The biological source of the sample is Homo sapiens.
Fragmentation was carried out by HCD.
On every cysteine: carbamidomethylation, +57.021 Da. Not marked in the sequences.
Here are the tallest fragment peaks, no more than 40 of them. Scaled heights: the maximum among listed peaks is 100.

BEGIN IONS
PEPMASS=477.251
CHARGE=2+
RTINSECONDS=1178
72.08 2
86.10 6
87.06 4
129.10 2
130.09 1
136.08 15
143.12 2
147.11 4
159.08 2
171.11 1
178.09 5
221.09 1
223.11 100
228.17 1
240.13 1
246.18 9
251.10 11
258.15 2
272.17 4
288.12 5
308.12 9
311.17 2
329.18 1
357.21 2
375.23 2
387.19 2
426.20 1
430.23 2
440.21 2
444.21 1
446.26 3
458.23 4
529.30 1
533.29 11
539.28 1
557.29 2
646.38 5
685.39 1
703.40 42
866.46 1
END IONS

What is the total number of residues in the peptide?
The peptide is 9 residues long.

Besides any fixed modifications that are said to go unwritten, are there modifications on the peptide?
No reportable modification.

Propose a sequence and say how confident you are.
SYGLSAEVK [0.99]

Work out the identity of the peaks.
223.11 [a2]; 703.40 [y7]; 136.08 [immonium Y]; 533.29 [y5]; 251.10 [b2]; 308.12 [b3]; 246.18 [y2]; 86.10 [immonium L/I]; 288.12 [internal SAE]; 646.38 [y6]; 147.11 [y1]; 446.26 [y4]; 129.10 [y1-H2O]; 375.23 [y3]; 357.21 [y3-H2O]; 72.08 [immonium V]; 258.15 [y5-H2O^2+]; 143.12 [internal GL-CO]; 387.19 [internal SAEV]; 159.08 [internal SA]; 130.09 [y1-NH3]; 329.18 [internal GLSA]; 685.39 [y7-H2O]; 866.46 [y8]; 221.09 [internal YG]; 171.11 [internal GL]; 228.17 [y2-H2O]

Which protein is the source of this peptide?
Calponin-2 (CNN2, Q99439), residues 11 to 19; it is shared, with other genes numbering 1.

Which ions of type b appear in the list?
b2 and b3.

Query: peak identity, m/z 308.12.
m/z 308.12 is assigned as b3, that is, the first 3 residues (SYG), charge 1+.